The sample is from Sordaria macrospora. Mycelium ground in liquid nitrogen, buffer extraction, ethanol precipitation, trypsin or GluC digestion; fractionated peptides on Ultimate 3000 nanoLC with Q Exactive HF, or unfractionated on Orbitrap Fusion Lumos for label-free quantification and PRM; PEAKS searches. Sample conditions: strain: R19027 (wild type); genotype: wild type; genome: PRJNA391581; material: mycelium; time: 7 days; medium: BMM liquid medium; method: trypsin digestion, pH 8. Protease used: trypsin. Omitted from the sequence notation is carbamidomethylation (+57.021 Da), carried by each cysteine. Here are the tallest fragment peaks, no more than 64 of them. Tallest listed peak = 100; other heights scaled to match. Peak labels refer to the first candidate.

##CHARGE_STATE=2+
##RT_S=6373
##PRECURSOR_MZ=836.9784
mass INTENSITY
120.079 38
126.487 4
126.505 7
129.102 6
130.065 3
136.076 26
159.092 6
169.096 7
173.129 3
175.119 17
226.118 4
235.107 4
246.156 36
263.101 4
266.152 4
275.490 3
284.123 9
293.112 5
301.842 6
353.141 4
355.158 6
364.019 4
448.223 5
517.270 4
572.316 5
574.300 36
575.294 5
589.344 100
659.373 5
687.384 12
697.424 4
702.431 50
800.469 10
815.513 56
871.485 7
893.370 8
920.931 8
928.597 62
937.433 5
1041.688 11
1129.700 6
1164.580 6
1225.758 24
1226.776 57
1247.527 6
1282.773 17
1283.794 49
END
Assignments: 175.119 y1, 589.344 y5, 702.431 y6, 815.513 y7, 928.597 y8, 1041.688 y9, 1225.758 y11, 1282.773 y12, 263.101 b2, 572.316 y5-NH3, 697.424 y13-NH3++, 235.107 a2, 120.079 imm F
Best candidate: FDQGPSLLLLPGLFR (very high)
Modified residues: none
Calculated monoisotopic mass: 1671.9348 Da
Cleavages seen: 9 of 14
Organism: Sordaria macrospora